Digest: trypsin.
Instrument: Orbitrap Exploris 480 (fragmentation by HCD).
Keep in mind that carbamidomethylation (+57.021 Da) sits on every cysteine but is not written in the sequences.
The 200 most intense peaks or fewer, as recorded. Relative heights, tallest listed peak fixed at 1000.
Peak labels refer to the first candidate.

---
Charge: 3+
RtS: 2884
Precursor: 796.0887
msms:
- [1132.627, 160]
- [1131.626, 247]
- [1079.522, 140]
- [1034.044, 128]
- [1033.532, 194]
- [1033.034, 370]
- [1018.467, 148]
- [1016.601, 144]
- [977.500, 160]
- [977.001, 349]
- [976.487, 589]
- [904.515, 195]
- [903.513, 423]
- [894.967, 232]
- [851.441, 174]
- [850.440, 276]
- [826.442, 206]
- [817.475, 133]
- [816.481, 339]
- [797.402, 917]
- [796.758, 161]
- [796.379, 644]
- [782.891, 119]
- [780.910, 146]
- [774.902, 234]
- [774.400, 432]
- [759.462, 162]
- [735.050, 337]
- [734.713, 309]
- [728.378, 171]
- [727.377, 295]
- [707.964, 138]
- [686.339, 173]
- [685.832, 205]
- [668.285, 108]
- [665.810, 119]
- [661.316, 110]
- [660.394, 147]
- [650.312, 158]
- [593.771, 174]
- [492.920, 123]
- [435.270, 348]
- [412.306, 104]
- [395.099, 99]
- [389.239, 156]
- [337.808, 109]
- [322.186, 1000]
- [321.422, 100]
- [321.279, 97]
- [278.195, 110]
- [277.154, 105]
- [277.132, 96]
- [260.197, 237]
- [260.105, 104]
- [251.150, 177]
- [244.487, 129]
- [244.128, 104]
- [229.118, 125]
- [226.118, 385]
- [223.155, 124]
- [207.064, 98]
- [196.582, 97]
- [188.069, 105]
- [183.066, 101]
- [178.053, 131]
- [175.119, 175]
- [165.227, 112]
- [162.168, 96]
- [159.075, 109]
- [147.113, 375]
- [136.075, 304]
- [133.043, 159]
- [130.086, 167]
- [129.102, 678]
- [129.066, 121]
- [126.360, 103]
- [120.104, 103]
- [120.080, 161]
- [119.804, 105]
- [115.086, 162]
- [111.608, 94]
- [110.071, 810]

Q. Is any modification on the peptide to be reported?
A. None.

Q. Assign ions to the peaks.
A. 147.113 y(1)+, 260.197 y(2)+, 389.239 y(3)+, 660.394 y(6)+, 759.462 y(7)+, 816.481 y(8)+, 903.513 y(9)+, 1016.601 y(10)+, 1131.626 y(11)+, 780.910 y(15)++, 894.967 y(17)++, 976.487 y(18)++, 1033.034 y(19)++, 734.713 y(20)+++, 322.186 b(3)+, 435.270 b(4)+, 727.377 b(6)+, 826.442 b(7)+, 685.832 b(12)++, 129.102 y(1)-H2O+, 130.086 y(1)-NH3+, 223.155 HL-CO internal, 229.118 EV internal, 244.128 DK internal, 251.150 HL internal, 277.154 LY internal, 110.071 imm. H, 136.075 imm. Y, 686.339 b(12)++ iso1, 728.378 b(6)+ iso1, 735.050 y(20)+++ iso1, 904.515 y(9)+ iso1, 1033.532 y(19)++ iso1, 1132.627 y(11)+ iso1

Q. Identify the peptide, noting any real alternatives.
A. LAHLYEVGEDKDLSGVATVELK - firm